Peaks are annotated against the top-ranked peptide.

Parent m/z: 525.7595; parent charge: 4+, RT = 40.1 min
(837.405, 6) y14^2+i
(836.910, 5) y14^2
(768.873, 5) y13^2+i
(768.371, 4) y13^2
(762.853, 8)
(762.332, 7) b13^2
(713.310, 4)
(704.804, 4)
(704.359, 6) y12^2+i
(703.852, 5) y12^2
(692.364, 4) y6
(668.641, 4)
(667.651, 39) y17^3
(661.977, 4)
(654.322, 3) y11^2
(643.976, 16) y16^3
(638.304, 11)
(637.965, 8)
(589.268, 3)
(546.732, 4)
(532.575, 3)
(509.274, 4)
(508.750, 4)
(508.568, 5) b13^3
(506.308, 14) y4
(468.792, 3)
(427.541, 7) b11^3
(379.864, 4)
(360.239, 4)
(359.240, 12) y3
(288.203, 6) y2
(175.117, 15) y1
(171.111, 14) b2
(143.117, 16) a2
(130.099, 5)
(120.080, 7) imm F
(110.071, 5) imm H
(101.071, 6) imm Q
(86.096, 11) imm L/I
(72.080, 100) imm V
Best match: VAEQHEVSREDQDAFALR
Confidence in the match: very high
PTMs: none; Elemental formula: C88H138N28O32; Error: +2.7 ppm; Share of listed intensity explained: 81%; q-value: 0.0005; Source protein: acetyl-CoA C-acyltransferase (paaJ, I3R638); Taxon: Haloferax mediterranei; Neutral mass: 2099.009 Da

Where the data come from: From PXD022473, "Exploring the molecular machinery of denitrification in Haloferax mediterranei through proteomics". Sampled organism(s): Haloferax mediterranei ATCC 33500. Conditions of this sample: strain: R-4 (ATCC 33500); material: membrane fraction (detergent micelles); genotype: wild type; treatment: anaerobic with 50 mM nitrate (denitrifying); time: 6 days anaerobic incubation; medium: 20% salt water with 0.5% yeast extract; extract: Triton X-100 solubilised membrane proteins; method: reversed-phase peptide LC, positive ESI QTOF, Auto MS/MS. enzyme=trypsin. Fragmentation mode: CID.